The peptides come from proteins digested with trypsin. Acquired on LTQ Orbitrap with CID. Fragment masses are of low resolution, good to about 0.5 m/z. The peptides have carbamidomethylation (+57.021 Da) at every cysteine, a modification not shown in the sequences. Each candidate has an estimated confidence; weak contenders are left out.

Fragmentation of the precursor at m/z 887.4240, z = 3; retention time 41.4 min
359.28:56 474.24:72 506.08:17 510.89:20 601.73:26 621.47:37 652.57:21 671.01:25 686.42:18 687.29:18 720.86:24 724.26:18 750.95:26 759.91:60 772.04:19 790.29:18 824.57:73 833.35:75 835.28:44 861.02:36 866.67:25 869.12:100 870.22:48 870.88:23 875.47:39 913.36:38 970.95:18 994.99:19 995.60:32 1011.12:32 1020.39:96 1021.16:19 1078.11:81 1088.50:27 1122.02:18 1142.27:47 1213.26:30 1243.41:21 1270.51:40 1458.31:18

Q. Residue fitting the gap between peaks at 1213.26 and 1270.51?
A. It works out to 57.25, which fits glycine (G) (residue mass 57.02).

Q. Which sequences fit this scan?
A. FNRPIVTFINTSGAFCDVDSEDR
Reliability: very high, 99%

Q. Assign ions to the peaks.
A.
b_18++	1020.39
b_19++	1078.11
b_15++	833.35
b_15-H2O++	824.57
b_14++	759.91
y_9	1142.27
y_7	835.28
y_11	1270.51
b_16++	913.36
y_5	621.47
y_8	995.60
y_10	1213.26
b_9	1088.50
b_10++	601.73
b_14-H2O++	750.95
y_13-H2O++	720.86
b_11++	652.57
b_22++	1243.41
y_20++ or b_20++	1122.02
b_13++	724.26
b_17++	970.95
y_13	1458.31
y_4	506.08

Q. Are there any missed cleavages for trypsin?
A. Zero.

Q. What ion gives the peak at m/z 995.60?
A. It is y_8 at m/z 995.60: the last 8 residues (CDVDSEDR), charge 1+.

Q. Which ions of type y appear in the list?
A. y4, y5, y7, y8, y9, y10, y11 and y13.

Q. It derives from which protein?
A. acetyl-CoA carboxytransferase (C8U37_10969, A0A2T5IKF8), residues 97 to 119.